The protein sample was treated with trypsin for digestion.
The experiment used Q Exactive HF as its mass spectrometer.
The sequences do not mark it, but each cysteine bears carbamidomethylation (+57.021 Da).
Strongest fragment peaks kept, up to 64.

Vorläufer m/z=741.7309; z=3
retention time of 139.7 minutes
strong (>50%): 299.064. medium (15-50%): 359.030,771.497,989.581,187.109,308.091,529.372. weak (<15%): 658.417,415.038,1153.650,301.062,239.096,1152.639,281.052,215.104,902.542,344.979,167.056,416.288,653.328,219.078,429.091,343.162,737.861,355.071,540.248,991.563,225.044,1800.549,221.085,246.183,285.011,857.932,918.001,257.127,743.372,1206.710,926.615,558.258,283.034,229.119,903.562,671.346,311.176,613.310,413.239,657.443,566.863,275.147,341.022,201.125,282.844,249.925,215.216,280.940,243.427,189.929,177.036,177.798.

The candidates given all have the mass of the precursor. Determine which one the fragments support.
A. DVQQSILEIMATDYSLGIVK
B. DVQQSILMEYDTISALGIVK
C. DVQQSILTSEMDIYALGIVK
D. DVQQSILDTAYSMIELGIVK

D fits best.

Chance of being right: 0.99
Ion assignments: 246.183 -> y_2, 416.288 -> y_4, 529.372 -> y_5, 658.417 -> y_6, 771.497 -> y_7, 902.542 -> y_8, 989.581 -> y_9, 1152.639 -> y_10, 215.104 -> b_2, 343.162 -> b_3, 558.258 -> b_5, 671.346 -> b_6, 540.248 -> b_5-H2O, 653.328 -> b_6-H2O, 187.109 -> a_2, 413.239 -> IELG internal, 1153.650 -> y_10 isotope